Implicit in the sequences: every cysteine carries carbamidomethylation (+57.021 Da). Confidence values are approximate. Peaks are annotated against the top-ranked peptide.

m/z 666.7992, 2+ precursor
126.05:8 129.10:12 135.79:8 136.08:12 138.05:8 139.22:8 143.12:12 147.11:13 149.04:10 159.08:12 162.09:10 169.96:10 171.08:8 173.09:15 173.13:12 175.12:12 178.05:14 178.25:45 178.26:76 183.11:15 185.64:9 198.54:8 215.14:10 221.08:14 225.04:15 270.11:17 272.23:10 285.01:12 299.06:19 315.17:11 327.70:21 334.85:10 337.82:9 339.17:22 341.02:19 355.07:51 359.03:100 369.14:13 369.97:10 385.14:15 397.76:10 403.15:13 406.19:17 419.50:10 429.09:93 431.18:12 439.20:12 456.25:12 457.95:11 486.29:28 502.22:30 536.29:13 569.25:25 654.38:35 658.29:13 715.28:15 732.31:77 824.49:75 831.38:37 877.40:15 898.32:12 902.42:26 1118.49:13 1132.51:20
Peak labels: nothing assigned
Peptide call: none found
Observed mass: 1331.584 Da

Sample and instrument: Taxon: Homo sapiens. The digest was prepared with trypsin. Run on Orbitrap Fusion Lumos, fragmented with HCD.